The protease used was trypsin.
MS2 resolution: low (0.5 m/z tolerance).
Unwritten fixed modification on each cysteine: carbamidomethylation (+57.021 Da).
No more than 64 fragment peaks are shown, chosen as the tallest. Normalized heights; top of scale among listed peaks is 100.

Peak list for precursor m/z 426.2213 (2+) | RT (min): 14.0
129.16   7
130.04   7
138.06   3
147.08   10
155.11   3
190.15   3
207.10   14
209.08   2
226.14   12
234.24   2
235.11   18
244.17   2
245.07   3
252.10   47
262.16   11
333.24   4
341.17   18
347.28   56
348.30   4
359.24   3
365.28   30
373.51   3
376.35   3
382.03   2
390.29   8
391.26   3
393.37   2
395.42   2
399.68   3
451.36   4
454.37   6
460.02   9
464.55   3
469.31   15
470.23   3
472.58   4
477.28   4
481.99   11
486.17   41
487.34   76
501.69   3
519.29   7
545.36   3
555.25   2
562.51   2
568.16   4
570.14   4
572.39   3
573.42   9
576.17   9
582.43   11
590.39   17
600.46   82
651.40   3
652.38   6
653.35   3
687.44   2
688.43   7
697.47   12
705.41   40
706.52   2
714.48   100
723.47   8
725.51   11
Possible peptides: {"HNLPGADK": "almost certain"}
Modified residues: none
Calculated monoisotopic mass: 850.4297 Da
Error: -2.0 ppm
Matched intensity: 71%
Bond coverage: 7 of 7
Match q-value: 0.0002
Measured neutral mass: 850.428 Da
Order not shown by the fragments: none
Fragment ions: 129.16 (y1-H2O) | 147.08 (y1) | 234.24 (b2-H2O) | 235.11 (b2-NH3) | 252.10 (b2) | 262.16 (y2) | 333.24 (y3) | 347.28 (b3-H2O) | 365.28 (b3) | 390.29 (y4) | 391.26 (y4 isotope) | 469.31 (y5-H2O) | 487.34 (y5) | 519.29 (b5) | 572.39 (b6-H2O) | 573.42 (b6-NH3) | 582.43 (y6-H2O) | 590.39 (b6) | 600.46 (y6) | 687.44 (b7-H2O) | 688.43 (b7-NH3) | 697.47 (y7-NH3) | 705.41 (b7) | 706.52 (b7 isotope) | 714.48 (y7)